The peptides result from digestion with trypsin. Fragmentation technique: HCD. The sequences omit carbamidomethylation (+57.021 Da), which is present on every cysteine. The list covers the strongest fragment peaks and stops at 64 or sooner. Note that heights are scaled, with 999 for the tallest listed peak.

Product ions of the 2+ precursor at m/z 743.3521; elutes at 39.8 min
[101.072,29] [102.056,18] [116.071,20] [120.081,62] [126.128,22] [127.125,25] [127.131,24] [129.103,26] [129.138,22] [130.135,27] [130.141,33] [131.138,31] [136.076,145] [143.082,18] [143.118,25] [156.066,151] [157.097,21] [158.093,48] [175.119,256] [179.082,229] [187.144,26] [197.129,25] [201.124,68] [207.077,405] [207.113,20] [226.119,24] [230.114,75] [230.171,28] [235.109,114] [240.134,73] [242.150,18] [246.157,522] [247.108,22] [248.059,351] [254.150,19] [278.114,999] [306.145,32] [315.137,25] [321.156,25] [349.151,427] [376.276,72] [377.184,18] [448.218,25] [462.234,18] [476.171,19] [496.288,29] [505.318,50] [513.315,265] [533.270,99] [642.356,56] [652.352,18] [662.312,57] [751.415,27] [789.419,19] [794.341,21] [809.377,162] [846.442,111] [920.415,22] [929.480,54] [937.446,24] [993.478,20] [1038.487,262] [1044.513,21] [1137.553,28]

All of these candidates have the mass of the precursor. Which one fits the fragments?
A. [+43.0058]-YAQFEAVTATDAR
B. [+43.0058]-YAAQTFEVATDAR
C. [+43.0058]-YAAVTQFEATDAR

The answer is [+43.0058]-YAAVTQFEATDAR, option C. A count of matched b and y ions gives 6 for A, 8 for B and 13 for C.

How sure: high
Annotation: b2 (278.114), y2 (246.157), b3 (349.151), b1 (207.077), y9 (1038.487), y1 (175.119), a1 (179.082), y7 (809.377), immonium Y (136.076), y5 (533.270), TQ internal (230.114), VT internal (201.124), immonium F (120.081), y6 (662.312), y1-NH3 (158.093), immonium Q (101.072), y10 (1137.553), a3 (321.156), b4 (448.218), y8 (937.446), y8-NH3 (920.415), immonium E (102.056), AAV internal (242.150), TQF internal (377.184), AA internal (143.082), y4 (462.234)